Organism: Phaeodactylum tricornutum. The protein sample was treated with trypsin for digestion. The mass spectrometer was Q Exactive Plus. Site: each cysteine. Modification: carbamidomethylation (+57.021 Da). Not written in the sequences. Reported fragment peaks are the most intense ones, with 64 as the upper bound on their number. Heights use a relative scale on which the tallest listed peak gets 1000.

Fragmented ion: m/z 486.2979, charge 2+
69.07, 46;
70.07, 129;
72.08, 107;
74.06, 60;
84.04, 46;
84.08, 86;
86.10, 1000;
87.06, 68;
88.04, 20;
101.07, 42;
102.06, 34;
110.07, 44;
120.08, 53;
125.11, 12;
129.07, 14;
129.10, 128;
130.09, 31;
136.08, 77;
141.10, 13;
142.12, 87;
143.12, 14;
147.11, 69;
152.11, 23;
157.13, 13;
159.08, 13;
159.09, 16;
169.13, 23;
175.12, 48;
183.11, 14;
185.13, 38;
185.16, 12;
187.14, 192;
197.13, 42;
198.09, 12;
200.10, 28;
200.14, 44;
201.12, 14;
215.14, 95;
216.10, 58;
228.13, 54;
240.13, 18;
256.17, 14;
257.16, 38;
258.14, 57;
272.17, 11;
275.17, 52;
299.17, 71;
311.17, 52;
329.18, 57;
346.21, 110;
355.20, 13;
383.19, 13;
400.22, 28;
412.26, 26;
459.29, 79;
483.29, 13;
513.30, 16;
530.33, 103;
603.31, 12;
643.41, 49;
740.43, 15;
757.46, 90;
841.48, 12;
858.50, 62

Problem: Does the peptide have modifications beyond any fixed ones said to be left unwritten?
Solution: No, none.

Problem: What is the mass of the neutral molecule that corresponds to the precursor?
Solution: 970.581 Da, found by subtracting 1.00728 from the m/z and multiplying the difference by 2.

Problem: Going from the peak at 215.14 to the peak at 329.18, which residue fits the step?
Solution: Gap 114.04: asparagine (N), residue mass 114.04.

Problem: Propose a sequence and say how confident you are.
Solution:
  ITNLALAQK (99%)

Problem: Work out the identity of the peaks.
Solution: 86.10 (immonium L/I), 187.14 (a2), 129.10 (y1-18), 346.21 (y3), 530.33 (y5), 215.14 (b2), 757.46 (y7), 84.08 (immonium K-17), 459.29 (y4), 299.17 (int. NLA), 147.11 (y1), 87.06 (immonium N), 858.50 (y8), 74.06 (immonium T), 216.10 (int. TN), 329.18 (b3), 258.14 (y2-17), 228.13 (int. NL), 311.17 (b3-18), 275.17 (y2), 643.41 (y6), 84.04 (immonium Q-17), 200.14 (int. NL-28), 101.07 (immonium Q), 197.13 (b2-18), 185.13 (int. LA), 257.16 (y2-18), 130.09 (y1-17), 400.22 (int. TNLA), 200.10 (int. AQ), 412.26 (int. NLAL), 513.30 (b5), 740.43 (y7-17), 256.17 (int. ALA), 157.13 (int. LA-28), 841.48 (y8-17), 198.09 (int. TN-18)